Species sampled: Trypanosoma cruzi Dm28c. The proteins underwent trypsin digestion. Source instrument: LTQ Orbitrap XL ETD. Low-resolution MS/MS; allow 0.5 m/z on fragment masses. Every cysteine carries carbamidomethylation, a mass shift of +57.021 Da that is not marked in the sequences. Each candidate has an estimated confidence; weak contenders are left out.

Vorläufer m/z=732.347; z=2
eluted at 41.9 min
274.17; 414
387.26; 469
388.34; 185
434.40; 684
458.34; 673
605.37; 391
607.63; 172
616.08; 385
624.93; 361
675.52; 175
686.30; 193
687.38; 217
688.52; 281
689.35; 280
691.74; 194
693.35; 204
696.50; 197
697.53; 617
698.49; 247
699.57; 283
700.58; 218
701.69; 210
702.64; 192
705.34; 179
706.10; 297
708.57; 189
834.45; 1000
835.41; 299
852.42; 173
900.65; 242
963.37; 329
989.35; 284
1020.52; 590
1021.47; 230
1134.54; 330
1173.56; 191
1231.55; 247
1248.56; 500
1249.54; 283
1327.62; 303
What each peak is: 274.17 -> y2+ +VR; 387.26 -> y3+ +I; 458.34 -> y4+ +A; 605.37 -> y5+ +F; 834.45 -> y7+ +DN; 963.37 -> y8+ +E; 1020.52 -> y9+ +G; 1134.54 -> y10+ +N; 1248.56 -> y11+ +N; 624.93 -> y11++; 1231.55 -> y11-NH3+; 989.35 -> b9-NH3+; 1173.56 -> b11-NH3+; 835.41 -> y7+ iso1; 1021.47 -> y9+ iso1; 1249.54 -> y11+ iso1
ID: SQNNGEDNFAIVR
Match probability: 0.99
Elemental formula: C60H94N20O23
Calculated mass: 1462.6801 Da
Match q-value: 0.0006
Source protein: U5 small nuclear ribonucleoprotein component (TCDM_06669, V5AW74)
Location: 470-482
Species: Trypanosoma cruzi